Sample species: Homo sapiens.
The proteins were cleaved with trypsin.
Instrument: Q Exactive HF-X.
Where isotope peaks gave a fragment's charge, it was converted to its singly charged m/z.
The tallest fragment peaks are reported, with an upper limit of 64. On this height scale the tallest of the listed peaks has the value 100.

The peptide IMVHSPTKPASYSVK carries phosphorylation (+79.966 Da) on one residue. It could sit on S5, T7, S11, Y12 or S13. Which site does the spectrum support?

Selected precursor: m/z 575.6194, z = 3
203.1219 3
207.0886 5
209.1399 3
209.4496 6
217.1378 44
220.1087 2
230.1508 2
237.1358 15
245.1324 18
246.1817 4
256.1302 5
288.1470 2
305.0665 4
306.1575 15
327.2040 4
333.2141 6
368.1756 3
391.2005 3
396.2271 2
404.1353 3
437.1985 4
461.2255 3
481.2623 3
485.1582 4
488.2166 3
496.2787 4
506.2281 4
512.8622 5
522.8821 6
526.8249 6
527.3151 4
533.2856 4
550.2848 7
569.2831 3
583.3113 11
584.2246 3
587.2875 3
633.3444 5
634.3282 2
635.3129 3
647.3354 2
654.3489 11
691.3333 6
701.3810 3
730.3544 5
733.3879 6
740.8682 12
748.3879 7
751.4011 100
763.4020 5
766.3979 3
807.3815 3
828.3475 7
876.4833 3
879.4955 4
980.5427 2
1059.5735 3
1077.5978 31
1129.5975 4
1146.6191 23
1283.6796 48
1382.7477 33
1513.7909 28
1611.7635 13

The site is S5, that is, IMVHS(ph)PTKPASYSVK. A fit to y9 at 980.5427 and y10 at 1077.5978 is obtained with S5 and not with T7. y6 at 654.3489, y7 at 751.4011 and y10 at 1077.5978 can be explained by S5 but not by S11. Evidence: y6 at 654.3489, y7 at 751.4011 and y10 at 1077.5978. Fits S5. Does not fit Y12.

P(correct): 0.99
Annotation: 209.1399 = internal-VH-28 | 217.1378 = a2 | 230.1508 = internal-TK | 237.1358 = internal-VH | 245.1324 = b2 | 246.1817 = y2 | 256.1302 = internal-PAS | 305.0665 = internal-HS(ph) | 327.2040 = internal-PTK | 333.2141 = y3 | 368.1756 = internal-MVH | 404.1353 = internal-VHS(ph) | 461.2255 = y12^3 | 481.2623 = b4 | 496.2787 = y4 | 506.2281 = internal-PASYS | 550.2848 = b5-98 | 583.3113 = y5 | 647.3354 = b6-98 | 654.3489 = y6 | 691.3333 = y12^2 | 733.3879 = y7-18 | 740.8682 = y13^2 | 748.3879 = b7-98 | 751.4011 = y7 | 828.3475 = b7-18 | 876.4833 = b8-98 | 879.4955 = y8 | 980.5427 = y9 | 1077.5978 = y10 | 1146.6191 = y11-98 | 1283.6796 = y12-98 | 1382.7477 = y13-98 | 1513.7909 = y14-98 | 1611.7635 = y14